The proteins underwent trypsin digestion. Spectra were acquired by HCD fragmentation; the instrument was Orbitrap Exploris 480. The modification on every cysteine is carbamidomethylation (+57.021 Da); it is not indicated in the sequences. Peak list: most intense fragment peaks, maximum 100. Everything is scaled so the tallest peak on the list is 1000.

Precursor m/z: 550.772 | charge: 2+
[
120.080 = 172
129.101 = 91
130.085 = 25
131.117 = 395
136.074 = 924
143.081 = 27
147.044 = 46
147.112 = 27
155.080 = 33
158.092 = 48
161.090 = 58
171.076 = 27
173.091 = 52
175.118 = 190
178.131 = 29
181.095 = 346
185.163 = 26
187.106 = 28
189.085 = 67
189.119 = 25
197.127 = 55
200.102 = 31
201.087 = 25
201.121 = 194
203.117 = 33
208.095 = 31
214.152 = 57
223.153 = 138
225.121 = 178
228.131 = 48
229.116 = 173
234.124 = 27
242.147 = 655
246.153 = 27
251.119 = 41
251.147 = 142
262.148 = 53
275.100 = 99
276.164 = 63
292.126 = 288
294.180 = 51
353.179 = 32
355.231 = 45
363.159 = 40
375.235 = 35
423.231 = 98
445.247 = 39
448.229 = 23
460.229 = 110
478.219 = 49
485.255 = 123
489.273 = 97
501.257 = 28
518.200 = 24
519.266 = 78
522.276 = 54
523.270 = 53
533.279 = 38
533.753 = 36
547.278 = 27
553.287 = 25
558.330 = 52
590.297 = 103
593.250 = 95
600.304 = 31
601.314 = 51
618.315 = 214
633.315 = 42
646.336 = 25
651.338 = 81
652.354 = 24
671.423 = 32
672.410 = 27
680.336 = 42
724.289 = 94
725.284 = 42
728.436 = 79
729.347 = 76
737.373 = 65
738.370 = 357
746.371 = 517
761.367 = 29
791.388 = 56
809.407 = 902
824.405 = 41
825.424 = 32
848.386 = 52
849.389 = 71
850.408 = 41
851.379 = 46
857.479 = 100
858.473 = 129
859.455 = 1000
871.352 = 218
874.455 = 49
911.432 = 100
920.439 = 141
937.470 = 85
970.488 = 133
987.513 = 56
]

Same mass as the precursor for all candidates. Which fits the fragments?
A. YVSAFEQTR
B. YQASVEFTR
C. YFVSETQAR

Best fit: B

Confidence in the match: 0.99
Explained peaks: Imm-Y (136.074), y7 (809.407), y6 (738.370), b2 (292.126), y1 (175.118), Imm-F (120.080), y8-NH3 (920.439), y8-H2O^2+ (460.229), b2-NH3 (275.100), y3 (423.231), y8 (937.470), y5 (651.338), y2 (276.164), y1-NH3 (158.092), b3 (363.159)